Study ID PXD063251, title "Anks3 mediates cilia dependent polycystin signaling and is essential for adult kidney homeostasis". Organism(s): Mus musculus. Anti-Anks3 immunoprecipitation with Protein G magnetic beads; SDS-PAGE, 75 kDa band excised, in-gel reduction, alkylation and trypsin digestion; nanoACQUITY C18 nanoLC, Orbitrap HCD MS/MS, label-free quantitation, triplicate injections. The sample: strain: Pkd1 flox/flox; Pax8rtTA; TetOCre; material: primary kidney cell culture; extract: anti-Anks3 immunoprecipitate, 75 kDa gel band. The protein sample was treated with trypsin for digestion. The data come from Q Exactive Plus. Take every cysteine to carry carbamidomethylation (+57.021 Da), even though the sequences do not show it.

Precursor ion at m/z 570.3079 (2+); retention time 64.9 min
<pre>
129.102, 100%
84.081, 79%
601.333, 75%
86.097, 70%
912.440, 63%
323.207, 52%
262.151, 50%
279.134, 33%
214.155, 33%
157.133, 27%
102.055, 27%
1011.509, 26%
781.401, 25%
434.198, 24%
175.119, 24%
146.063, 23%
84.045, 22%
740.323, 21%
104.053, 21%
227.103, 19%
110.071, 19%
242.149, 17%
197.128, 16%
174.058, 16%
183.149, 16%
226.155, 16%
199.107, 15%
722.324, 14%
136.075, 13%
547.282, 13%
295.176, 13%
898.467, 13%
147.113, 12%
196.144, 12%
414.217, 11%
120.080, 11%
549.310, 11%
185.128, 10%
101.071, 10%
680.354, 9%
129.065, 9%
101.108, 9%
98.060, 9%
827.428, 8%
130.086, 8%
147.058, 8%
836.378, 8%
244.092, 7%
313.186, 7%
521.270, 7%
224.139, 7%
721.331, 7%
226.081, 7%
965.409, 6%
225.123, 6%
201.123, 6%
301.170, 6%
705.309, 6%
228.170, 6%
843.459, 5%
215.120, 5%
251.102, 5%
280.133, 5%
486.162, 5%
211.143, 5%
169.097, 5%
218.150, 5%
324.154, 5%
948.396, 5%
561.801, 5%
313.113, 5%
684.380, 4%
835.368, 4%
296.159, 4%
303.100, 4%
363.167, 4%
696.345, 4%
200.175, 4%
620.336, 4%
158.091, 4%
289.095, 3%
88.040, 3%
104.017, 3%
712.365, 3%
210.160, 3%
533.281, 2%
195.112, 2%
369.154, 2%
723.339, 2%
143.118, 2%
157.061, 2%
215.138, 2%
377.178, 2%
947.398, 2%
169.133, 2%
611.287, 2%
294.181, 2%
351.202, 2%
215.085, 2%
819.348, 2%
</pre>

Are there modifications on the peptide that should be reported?
No, none to report.

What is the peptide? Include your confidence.
KVMTMFVQR [0.99]

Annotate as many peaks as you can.
| m/z | ion |
|---|---|
| 84.045 | Q-NH3 immonium |
| 84.081 | K-NH3 immonium |
| 101.071 | Q immonium |
| 101.108 | a1+ |
| 104.053 | M immonium |
| 120.080 | F immonium |
| 158.091 | y1-NH3+ |
| 175.119 | y1+ |
| 200.175 | a2+ |
| 210.160 | b2-H2O+ |
| 211.143 | b2-NH3+ |
| 228.170 | b2+ |
| 549.310 | y4+ |
| 680.354 | y5+ |
| 781.401 | y6+ |
| 912.440 | y7+ |
| 1011.509 | y8+ |

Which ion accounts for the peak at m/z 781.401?
You are looking at y6+ at m/z 781.401, which corresponds to the last 6 residues (TMFVQR), charge 1+.

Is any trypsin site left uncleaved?
1 missed: after K1.